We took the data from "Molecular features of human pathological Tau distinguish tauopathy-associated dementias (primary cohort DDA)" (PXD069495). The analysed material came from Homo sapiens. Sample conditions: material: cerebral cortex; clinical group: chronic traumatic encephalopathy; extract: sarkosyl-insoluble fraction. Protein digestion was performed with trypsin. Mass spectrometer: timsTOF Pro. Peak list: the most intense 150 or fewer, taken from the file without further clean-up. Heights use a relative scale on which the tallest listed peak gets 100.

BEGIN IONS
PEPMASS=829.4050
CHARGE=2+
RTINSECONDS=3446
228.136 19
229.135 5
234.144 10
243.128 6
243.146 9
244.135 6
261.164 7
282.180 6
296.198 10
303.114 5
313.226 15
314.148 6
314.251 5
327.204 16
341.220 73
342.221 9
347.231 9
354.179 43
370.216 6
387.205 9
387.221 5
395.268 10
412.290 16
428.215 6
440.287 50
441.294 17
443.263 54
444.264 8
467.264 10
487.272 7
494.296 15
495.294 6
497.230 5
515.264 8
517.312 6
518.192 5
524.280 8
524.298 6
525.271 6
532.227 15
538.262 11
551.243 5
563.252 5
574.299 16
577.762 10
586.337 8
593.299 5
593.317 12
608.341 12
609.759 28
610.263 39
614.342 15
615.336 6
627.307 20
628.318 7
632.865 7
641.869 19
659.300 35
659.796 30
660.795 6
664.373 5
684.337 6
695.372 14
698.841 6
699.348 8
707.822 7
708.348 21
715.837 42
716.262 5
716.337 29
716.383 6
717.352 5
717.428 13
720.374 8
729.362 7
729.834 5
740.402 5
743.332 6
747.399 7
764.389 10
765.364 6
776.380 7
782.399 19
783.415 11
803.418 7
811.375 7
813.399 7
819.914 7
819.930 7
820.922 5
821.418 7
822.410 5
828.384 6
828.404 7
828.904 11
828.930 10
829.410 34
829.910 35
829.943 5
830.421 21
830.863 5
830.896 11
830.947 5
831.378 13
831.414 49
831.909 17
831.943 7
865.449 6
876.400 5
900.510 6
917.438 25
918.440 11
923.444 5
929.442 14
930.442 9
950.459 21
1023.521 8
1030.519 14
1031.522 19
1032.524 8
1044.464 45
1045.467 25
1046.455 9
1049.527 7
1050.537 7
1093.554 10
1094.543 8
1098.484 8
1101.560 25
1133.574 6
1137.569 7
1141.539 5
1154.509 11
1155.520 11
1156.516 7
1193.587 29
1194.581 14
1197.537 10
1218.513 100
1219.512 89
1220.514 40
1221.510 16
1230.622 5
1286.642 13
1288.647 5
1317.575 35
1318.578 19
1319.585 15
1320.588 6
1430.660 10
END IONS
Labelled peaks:
234.14,y(2) +SK
347.23,y(3) +L
494.30,y(4) +F
608.34,y(5) +N
695.37,y(6) +S
782.40,y(7) +S
929.44,y(8) +M(ox)
1044.46,y(9) +D
1218.51,y(10) +C(pam)
609.76,y(10)^2+
1317.58,y(11) +V
659.30,y(11)^2+
1430.66,y(12) +L
715.84,y(12)^2+
765.36,y(13)^2+ +V
228.14,b(3) +GAV
341.22,b(4) +L
440.29,b(5) +V
614.34,b(6) +C(pam)
729.36,b(7) +D
876.40,b(8) +M(ox)
764.39,y(7)-H2O
1154.51,y(10)-CH4SO
577.76,y(10)-CH4SO^2+
313.23,a(4)
412.29,a(5)
586.34,a(6)
387.21,LVC(pam) internal
342.22,b(4) iso1
441.29,b(5) iso1
610.26,y(10)^2+ iso1
659.80,y(11)^2+ iso1
716.34,y(12)^2+ iso1
930.44,y(8) iso1
1045.47,y(9) iso1
1155.52,y(10)-CH4SO iso1
1156.52,y(10)-CH4SO iso2
1219.51,y(10) iso1
1220.51,y(10) iso2
1221.51,y(10) iso3
1318.58,y(11) iso1
1319.59,y(11) iso2
1320.59,y(11) iso3
Putative peptide: GAVLVC(pam)DM(ox)SSNFLSK, probability 99%
Elemental formula: C70H116N18O24S2 | Precursor mass error: +6.2 ppm | Matched intensity: 47% | Cleavages seen: 12 of 14 | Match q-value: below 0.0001 | Organism: Homo sapiens | Precursor neutral mass: 1656.795 Da | Stretches of unproven order: G1-A2, S14-K15